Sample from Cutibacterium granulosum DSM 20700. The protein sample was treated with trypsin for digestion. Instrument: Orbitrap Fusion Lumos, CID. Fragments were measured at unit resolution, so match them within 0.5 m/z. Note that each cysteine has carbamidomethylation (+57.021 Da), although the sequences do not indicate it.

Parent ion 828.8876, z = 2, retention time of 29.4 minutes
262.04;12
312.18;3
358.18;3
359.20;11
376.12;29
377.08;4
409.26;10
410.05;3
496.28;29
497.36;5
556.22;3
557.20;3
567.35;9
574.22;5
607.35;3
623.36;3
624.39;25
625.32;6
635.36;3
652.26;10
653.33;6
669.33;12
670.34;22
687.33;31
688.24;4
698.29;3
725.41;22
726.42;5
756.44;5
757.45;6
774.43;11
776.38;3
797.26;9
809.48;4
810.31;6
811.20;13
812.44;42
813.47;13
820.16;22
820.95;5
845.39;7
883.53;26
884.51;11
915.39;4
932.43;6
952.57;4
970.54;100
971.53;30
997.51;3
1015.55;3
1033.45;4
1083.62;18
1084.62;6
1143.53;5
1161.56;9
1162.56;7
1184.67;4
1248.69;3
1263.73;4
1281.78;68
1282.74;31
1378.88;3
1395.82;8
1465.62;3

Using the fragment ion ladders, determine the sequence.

The precursor, m/z 828.8876 with charge state 2+, has neutral mass 1655.761 Da.

y series, read from the C-terminus, starting from water plus a proton (19.018):
y? 409.26: +390.24 = residues left unassigned
y? 496.28: +87.02 = S
y? 567.35: +71.07 = A
y? 624.39: +57.04 = G
y? 725.41: +101.02 = T
y? 812.44: +87.03 = S
y? 883.53: +71.09 = A
y? 970.54: +87.01 = S
y? 1083.62: +113.08 = L/I
y? 1184.67: +101.05 = T
y? 1281.78: +97.11 = P
y? 1395.82: +114.04 = N
MH+ - last y ion: 260.95 = tentatively C(+57.02) + T, or F + N, or M(+15.99) + N, order unknown

Starting from a proton (1.007), the b series reads from the N-terminus:
b2 262.04: +261.03 = tentatively C(+57.02) + T, or F + N, or M(+15.99) + N, order unknown
b3 376.12: +114.08 = N
b5 574.22: +198.10 = tentatively P + T, or V + V, order unknown
b6 687.33: +113.11 = L/I
b7 774.43: +87.10 = S
b8 845.39: +70.96 = A
b9 932.43: +87.04 = S
b10 1033.45: +101.02 = T
b? 1161.56: +128.11 = tentatively K/Q, or A + G, order unknown
b? 1248.69: +87.13 = S
Going from the last b ion to the whole peptide (MH+ minus water): 390.07 = residues left unassigned

Result: [gap 261.03]NPTLSASTGAS[gap 390.24], incomplete where a mass is shown. I and L are not distinguished.

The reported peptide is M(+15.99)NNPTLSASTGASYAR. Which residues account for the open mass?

- M(+15.99)N: calculated 261.078, observed 261.03
- YAR: calculated 390.202, observed 390.24
Calculated mass 1655.757 Da; observed 1655.761 Da.

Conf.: high
Ions assigned:
  409.26 y3
  496.28 y4
  567.35 y5
  624.39 y6
  725.41 y7
  812.44 y8
  883.53 y9
  970.54 y10
  1083.62 y11
  1184.67 y12
  1281.78 y13
  1395.82 y14
  262.04 b2
  376.12 b3
  574.22 b5
  687.33 b6
  774.43 b7
  845.39 b8
  932.43 b9
  1033.45 b10
  1161.56 b12
  1248.69 b13
  607.35 y6-17
  952.57 y10-18
  1263.73 y13-18
  358.18 b3-18
  359.20 b3-17
  556.22 b5-18
  557.20 b5-17
  669.33 b6-18
  670.34 b6-17
  756.44 b7-18
  757.45 b7-17
  915.39 b9-17
  1015.55 b10-18
  1143.53 b12-18
  1465.62 b15-17
  820.16 precursor-18^2
  377.08 b3 13C
  497.36 y4 13C
  625.32 y6 13C
  688.24 b6 13C
  726.42 y7 13C
  813.47 y8 13C
  884.51 y9 13C
  971.53 y10 13C
  1084.62 y11 13C
  1162.56 b12 13C
  1282.74 y13 13C